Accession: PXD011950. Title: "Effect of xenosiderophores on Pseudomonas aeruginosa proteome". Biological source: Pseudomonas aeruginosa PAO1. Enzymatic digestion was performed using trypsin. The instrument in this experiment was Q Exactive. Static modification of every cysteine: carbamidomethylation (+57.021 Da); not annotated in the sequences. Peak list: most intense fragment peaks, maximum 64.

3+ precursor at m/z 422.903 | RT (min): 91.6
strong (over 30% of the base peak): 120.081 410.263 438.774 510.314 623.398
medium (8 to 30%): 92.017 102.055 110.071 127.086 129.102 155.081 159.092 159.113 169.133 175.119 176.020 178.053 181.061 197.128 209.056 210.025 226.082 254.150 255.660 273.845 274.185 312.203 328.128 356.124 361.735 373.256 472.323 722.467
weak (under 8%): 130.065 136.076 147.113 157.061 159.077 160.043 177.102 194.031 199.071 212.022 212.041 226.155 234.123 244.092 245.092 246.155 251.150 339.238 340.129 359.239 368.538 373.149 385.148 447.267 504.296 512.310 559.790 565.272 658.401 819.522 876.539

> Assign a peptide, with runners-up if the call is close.
ENFGPVLHVVR
Probability correct: 0.99
Competing matches: nothing close

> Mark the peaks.
102.055 = a1, 110.071 = imm. H, 120.081 = imm. F, 127.086 = int GP-CO, 155.081 = int GP, 169.133 = int PV-CO, 175.119 = y1, 197.128 = int PV, 226.082 = b2-H2O, 244.092 = b2, 251.150 = int LH, 254.150 = int GPV, 255.660 = y4++, 274.185 = y2, 312.203 = y5++, 361.735 = y6++, 373.149 = b3-H2O, 373.256 = y3, 410.263 = y7++, 438.774 = y8++, 510.314 = y4, 512.310 = y9++, 623.398 = y5, 722.467 = y6, 819.522 = y7, 876.539 = y8

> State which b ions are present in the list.
b2.

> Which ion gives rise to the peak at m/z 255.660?
m/z 255.660 is identified as y4++, representing the last 4 residues (HVVR), charge 2+.